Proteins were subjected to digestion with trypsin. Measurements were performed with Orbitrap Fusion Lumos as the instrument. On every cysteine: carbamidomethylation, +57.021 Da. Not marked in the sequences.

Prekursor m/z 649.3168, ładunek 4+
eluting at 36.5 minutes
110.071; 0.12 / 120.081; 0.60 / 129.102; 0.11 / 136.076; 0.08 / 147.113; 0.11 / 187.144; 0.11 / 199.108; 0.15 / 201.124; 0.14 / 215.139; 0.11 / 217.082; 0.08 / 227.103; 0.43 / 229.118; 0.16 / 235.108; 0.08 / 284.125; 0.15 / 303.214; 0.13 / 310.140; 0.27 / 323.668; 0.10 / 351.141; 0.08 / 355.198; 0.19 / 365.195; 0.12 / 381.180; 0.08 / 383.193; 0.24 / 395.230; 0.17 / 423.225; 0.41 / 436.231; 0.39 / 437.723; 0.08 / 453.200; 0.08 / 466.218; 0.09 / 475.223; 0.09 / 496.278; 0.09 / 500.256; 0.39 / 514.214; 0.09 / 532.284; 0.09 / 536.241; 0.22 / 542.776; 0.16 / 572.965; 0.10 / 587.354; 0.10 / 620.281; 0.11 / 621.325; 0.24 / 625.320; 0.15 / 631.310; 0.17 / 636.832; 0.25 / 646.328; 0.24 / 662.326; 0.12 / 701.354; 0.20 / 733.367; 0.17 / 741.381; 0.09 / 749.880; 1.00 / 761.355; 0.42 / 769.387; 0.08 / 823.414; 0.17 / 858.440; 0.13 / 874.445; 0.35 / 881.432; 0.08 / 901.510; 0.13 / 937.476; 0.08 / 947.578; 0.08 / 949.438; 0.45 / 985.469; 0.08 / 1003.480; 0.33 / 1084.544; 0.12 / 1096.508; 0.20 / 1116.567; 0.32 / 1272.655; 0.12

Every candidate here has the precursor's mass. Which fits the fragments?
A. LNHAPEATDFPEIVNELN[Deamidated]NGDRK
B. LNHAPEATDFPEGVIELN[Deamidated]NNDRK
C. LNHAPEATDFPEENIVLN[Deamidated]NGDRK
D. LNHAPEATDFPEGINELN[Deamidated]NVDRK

LNHAPEATDFPEGVIELN[Deamidated]NNDRK (B). Series b and y, matched ions: 16 for A, 24 for B, 16 for C and 15 for D.

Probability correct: 98%
Peak assignments: 147.11: y1 +K | 303.21: y2 +R | 532.28: y4 +ND | 646.33: y5 +N | 323.67: y5++ | 761.36: y6 +N[Deamidated] | 381.18: y6++ | 874.45: y7 +L | 437.72: y7++ | 1003.48: y8 +E | 1116.57: y9 +I | 1272.66: y11 +GV | 636.83: y11++ | 701.35: y12++ +E | 749.88: y13++ +P | 500.26: y13+++ | 823.41: y14++ +F | 365.20: b3 +LNH | 436.23: b4 +A | 662.33: b6 +PE | 733.37: b7 +A | 949.44: b9 +TD | 475.22: b9++ | 1096.51: b10 +F | 129.10: y1-H2O | 985.47: y8-H2O | 466.22: b9-H2O++ | 199.11: internal-PE-CO | 201.12: internal-LN[Deamidated]-CO | 217.08: internal-TD | 227.10: internal-PE | 229.12: internal-LN[Deamidated] | 284.13: internal-PEG | 383.19: internal-PEGV | 496.28: internal-PEGVI | 514.21: internal-PEATD | 625.32: internal-PEGVIE | 110.07: immonium H | 120.08: immonium F